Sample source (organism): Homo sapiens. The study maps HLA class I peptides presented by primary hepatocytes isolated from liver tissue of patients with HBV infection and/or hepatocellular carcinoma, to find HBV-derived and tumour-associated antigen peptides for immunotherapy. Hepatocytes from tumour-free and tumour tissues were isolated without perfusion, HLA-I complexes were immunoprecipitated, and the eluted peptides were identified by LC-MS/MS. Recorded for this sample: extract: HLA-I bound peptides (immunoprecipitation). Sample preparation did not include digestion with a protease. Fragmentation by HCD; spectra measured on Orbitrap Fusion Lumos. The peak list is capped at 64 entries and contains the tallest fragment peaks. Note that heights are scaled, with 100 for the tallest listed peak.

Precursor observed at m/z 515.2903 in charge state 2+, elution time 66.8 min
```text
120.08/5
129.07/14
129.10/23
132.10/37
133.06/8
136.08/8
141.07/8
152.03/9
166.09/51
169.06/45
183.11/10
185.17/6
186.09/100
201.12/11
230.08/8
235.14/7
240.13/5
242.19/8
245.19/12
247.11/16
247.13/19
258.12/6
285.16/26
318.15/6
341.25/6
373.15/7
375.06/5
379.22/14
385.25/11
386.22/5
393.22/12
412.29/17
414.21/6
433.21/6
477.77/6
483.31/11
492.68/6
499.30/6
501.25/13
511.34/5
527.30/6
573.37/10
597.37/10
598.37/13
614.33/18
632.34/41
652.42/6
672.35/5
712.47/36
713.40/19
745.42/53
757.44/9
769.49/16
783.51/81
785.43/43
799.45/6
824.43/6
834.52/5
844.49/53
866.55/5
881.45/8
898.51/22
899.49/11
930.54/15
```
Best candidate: GQVIKAWDI
Chance of being right: 0.99
Not ruled out: -
Modifications: none
Monoisotopic mass: 1028.5655 Da
Share of listed intensity explained: 44%
Backbone bonds with an ion: 6 of 8
Assigned peaks:
132.10,y1
169.06,b2-NH3
186.09,b2
247.13,y2
285.16,b3
341.25,int VIK
373.15,int AWD
386.22,int KAW
412.29,int VIKA
433.21,y3
477.77,y8-H2O(2+)
499.30,int IKAW
501.25,int KAWD
597.37,b6
614.33,y5-H2O
632.34,y5
745.42,y6
844.49,y7
881.45,b8-NH3
Looks chimeric with: VM[Oxidation]APRTLLL, 2+, precursor 515.31. Ions: y2 245.19, b2 247.11, b3 318.15, b6 672.35, y6 712.47, y7 783.51, b7 785.43, y8 930.54